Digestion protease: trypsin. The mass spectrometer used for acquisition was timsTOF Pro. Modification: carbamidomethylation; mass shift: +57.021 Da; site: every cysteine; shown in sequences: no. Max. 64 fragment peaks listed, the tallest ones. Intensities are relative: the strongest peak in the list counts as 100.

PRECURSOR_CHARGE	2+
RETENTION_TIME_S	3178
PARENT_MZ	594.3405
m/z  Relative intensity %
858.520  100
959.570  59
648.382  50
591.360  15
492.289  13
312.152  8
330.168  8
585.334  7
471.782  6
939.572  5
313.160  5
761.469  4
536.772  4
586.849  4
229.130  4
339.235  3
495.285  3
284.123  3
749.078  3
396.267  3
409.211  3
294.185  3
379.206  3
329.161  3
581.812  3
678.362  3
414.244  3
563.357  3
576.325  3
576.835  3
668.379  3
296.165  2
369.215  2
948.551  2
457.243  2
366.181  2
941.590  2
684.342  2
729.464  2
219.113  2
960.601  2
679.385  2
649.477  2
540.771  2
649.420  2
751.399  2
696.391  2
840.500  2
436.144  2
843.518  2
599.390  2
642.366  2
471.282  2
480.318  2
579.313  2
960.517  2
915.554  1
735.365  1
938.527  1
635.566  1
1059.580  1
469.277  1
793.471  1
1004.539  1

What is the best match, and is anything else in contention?
EVTPLGVLFGR
Probability: 0.99

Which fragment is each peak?
312.152 [b3-H2O], 330.168 [b3], 369.215 [int(TPLG)], 379.206 [y3], 409.211 [b4-H2O], 471.282 [y9-H2O++], 471.782 [y9-NH3++], 480.318 [int(PLGVL)], 492.289 [y4], 579.313 [b6-H2O], 585.334 [parent-H2O++], 591.360 [y5], 648.382 [y6], 696.391 [b7], 761.469 [y7], 858.520 [y8], 938.527 [b9-H2O], 959.570 [y9]

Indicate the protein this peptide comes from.
DeoR-family transcriptional regulator (CCNA_01151, A0A0H3C5Q6), residues 179 to 189.

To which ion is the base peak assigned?
Peak m/z 858.520 -> y8: the last 8 residues (PLGVLFGR), charge 1+.

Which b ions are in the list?
b3 and b7.

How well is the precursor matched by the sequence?
Calculated m/z: 594.3428; error: -3.8 ppm.